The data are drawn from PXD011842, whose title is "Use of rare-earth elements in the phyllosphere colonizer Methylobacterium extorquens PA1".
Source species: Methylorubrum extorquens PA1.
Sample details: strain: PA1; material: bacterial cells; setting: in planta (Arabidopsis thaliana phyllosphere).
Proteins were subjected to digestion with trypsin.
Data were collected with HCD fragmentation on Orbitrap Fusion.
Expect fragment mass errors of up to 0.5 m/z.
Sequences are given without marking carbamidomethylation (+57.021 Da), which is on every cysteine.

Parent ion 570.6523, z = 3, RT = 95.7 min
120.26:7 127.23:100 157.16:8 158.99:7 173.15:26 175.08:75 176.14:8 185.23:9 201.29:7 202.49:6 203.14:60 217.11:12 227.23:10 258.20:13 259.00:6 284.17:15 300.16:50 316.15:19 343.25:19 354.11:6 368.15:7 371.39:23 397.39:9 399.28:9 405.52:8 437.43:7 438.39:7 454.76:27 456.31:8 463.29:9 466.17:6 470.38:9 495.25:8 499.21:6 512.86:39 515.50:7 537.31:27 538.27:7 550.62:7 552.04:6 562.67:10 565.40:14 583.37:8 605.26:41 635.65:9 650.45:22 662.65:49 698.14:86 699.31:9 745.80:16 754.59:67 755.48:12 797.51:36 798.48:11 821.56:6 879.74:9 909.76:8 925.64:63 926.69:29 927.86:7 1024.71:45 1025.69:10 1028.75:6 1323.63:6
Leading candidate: AMLADALVQFLAYKR
Probability correct: 99%
Next best: none close
Modified residues: none
Formula: C79H128N20O20S
Calculated monoisotopic mass: 1708.9334 Da
Explained intensity: 57%
Bond coverage: 10 of 14
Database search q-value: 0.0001
Order not shown by the fragments: A1-M2, A6-L7, Y13-R15
Annotation:
y12 2+: 698.14
y1 or a2: 175.08
y13 2+: 754.59
y7: 925.64
b2: 203.14
y11 2+: 662.65
y8: 1024.71
y10 2+: 605.26
y8 2+: 512.86
y6: 797.51
y7 13C: 926.69
y4: 537.31
y5: 650.45
b3: 316.15
y6 13C: 798.48
y8 13C: 1025.69
y7 2+: 463.29
y6 2+: 399.28
y1-H2O: 157.16
y4 13C: 538.27
immonium F: 120.26
y3: 466.17
y11: 1323.63